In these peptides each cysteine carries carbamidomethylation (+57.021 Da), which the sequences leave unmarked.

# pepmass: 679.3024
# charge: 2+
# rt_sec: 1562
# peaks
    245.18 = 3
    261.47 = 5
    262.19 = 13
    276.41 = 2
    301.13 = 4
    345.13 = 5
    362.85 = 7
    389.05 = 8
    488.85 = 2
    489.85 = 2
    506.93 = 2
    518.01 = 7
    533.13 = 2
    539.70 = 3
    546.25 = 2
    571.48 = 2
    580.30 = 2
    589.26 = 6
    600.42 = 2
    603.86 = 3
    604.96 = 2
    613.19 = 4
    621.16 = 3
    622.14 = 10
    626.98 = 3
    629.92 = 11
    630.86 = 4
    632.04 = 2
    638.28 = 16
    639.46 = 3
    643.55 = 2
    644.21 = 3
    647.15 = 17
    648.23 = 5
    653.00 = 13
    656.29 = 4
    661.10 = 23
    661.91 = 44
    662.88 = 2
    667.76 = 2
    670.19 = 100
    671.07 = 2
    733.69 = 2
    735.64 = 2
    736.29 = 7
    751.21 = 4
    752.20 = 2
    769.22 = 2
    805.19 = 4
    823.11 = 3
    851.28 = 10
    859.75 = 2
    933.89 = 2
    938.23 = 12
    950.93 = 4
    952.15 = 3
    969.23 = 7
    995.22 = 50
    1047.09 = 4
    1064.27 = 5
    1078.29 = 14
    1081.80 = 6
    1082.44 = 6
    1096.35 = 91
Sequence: NM[Oxidation]TGSDFAEIT[Formyl]K
Confidence in the match: 0.90
Lower-ranked matches: -
Modified residues: oxidation on M2 and formylation on T11
Mass error: +2.6 ppm
Backbone bonds with an ion: 9 of 11
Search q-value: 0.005
From protein: Large ribosomal subunit protein uL2 (rplB, A0A2T5IPC1)
Organism: Trichococcus patagoniensis
Observed mass: 1356.590 Da
Order not fixed by the main ion series: N1-M2, T11-K12
What each peak is: [(389.05, "y3"), (518.01, "y4"), (589.26, "y5"), (736.29, "y6"), (851.28, "y7"), (938.23, "y8"), (995.22, "y9"), (1096.35, "y10"), (262.19, "b2"), (506.93, "b5"), (622.14, "b6"), (769.22, "b7"), (969.23, "b9"), (1082.44, "b10"), (1078.29, "y10-18"), (345.13, "b3-18"), (751.21, "b7-18"), (823.11, "b8-17"), (1064.27, "b10-18"), (670.19, "precursor-18(2+)")]

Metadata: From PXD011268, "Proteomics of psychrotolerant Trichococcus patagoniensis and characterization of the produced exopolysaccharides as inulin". Sample origin: Trichococcus patagoniensis. Recorded for this sample: strain: DSM 18806T; material: cells; treatment: growth at 0 °C; extract: French press lysate, in-gel tryptic digest; fraction: gel slice c. Protease used: trypsin. Fragmentation: CID; instrument: LTQ Orbitrap. Fragments were measured at unit resolution, so match them within 0.5 m/z.